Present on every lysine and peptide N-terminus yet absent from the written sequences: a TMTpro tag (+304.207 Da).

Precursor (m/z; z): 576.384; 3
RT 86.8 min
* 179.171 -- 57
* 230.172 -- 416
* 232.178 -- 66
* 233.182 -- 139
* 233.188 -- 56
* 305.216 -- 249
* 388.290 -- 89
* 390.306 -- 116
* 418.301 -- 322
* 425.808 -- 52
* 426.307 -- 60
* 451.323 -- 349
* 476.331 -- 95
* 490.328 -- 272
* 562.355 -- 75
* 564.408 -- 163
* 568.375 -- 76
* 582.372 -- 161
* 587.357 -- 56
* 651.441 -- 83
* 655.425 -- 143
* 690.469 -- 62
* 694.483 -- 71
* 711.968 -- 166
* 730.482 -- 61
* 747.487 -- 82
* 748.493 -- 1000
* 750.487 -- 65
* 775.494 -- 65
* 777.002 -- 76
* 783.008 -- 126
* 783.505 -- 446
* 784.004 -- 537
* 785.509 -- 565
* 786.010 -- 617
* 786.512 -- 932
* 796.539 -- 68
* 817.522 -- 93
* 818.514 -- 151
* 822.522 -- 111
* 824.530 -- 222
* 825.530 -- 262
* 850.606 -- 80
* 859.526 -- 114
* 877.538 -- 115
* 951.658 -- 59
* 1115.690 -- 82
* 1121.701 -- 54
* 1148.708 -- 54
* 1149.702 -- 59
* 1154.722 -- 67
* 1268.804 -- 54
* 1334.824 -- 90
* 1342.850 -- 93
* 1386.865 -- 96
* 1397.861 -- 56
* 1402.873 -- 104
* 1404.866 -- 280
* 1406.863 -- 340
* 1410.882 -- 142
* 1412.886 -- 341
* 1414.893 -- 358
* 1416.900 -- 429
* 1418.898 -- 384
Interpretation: LKEPSIK
Confidence: 55%
Next best: LKEPSLK (prob. 40%)
The sequence fits with Ile and with Leu.
Measured neutral mass: 1726.130 Da
Annotation for the first candidate: 305.22 intact tag | 390.31 a1+ | 418.30 b1+ | 425.81 b2++ | 451.32 y1+ | 490.33 b3++ | 564.41 y2+ | 582.37 b5++ | 651.44 y3+ | 655.43 y6++ | 730.48 y4-H2O+ | 748.49 y4+ | 850.61 b2+ | 859.53 y5-H2O+ | 877.54 y5+ | 951.66 a3+

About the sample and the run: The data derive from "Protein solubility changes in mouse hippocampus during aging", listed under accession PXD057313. Sample: Mus musculus. Digestion protease: trypsin. The instrument in this experiment was Orbitrap Exploris 480; ions were fragmented by HCD.